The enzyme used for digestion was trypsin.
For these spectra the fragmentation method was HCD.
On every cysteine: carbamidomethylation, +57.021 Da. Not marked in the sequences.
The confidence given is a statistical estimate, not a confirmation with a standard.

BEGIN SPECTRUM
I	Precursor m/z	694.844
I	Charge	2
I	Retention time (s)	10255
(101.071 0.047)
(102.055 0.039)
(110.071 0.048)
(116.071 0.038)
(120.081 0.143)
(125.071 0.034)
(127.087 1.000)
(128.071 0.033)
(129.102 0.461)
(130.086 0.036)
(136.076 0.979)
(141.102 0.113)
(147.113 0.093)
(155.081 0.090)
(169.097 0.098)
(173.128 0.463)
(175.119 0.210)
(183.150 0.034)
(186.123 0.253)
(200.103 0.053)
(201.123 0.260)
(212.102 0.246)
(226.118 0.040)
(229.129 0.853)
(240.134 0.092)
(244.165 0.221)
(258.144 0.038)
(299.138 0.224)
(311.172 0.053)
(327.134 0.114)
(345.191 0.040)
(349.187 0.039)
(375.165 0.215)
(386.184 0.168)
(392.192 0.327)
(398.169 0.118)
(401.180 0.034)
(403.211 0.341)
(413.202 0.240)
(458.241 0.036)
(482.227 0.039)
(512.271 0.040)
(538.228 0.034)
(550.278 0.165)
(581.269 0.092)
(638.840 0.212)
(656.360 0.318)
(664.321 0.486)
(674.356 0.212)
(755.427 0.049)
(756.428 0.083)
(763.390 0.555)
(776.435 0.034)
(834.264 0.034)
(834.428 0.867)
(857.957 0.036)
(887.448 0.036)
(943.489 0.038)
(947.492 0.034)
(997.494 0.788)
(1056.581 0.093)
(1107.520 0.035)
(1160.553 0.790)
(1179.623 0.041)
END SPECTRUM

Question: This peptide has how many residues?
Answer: Peptide length = 11 residues.

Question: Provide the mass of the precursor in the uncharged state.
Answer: M = (m/z − 1.00728) × 2 = 1387.673 Da.

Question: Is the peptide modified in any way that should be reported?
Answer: Yes, specifically carbamylation on the N-terminus.

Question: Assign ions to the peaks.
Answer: y1 +R = 175.119 | y3 +PM = 403.211 | y4 +F = 550.278 | y5 +N = 664.321 | y6 +V = 763.390 | y7 +A = 834.428 | y8 +Y = 997.494 | y9 +Y = 1160.553 | b2 +(+43.01)-GK = 229.129 | b3 +Y = 392.192 | y3-NH3 = 386.184 | b2-NH3 = 212.102 | b3-NH3 = 375.165 | b4-NH3 = 538.228 | int(YY-CO) = 299.138 | int(YY) = 327.134 | int(YYA) = 398.169 | int(VNFP) = 458.241 | immonium F = 120.081 | immonium Y = 136.076

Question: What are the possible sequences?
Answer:
  (+43.01)-GKYYAVNFPMR (99%)

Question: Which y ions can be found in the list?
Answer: y1, y3, y4, y5, y6, y7, y8 and y9.

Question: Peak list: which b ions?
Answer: b2 and b3.

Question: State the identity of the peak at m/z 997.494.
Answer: The annotation at m/z 997.494 is y8, which stands for the last 8 residues (YAVNFPMR), charge 1+.